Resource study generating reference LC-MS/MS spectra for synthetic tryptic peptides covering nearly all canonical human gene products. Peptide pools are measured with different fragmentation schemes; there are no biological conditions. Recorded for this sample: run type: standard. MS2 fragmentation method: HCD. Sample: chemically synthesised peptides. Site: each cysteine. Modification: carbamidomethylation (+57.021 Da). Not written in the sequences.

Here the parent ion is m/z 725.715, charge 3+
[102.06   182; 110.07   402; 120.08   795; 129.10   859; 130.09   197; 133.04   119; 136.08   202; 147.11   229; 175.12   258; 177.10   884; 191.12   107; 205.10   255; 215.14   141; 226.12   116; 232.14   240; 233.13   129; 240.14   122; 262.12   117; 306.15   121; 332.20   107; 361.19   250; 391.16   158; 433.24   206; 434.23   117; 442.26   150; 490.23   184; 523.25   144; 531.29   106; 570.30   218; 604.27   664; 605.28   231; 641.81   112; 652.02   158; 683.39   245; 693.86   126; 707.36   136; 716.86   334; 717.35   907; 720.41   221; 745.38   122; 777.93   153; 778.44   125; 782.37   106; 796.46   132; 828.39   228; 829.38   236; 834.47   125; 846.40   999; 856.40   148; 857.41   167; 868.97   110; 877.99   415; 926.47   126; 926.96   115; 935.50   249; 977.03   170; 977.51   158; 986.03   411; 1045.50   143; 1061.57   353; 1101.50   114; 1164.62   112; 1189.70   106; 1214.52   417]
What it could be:
1. GFTDSLDLHKHQIIHTGQK - 99%
Mods: none; Elemental formula: C96H151N29O29; Backbone bonds with an ion: 14 of 18; Observed mass: 2174.123 Da; Order not fixed by the main ion series: G1-F2, L8-H9, H11-Q12, G17-Q18
Fragment matches: 110.07 [imm(H)] | 120.08 [imm(F)] | 129.10 [y1-H2O] | 130.09 [y1-NH3] | 147.11 [y1] | 177.10 [a2] | 205.10 [b2] | 306.15 [b3] | 332.20 [y3] | 433.24 [y4] | 531.29 [y9^2] | 570.30 [y5] | 683.39 [y6] | 720.41 [y12^2] | 777.93 [y13^2] | 778.44 [y7-H2O] | 796.46 [y7] | 834.47 [y14^2] | 868.97 [y15-H2O^2] | 877.99 [y15^2] | 935.50 [y16^2] | 977.03 [y17-H2O^2] | 977.51 [y17-NH3^2] | 986.03 [y17^2] | 1061.57 [y9] | 1189.70 [y10]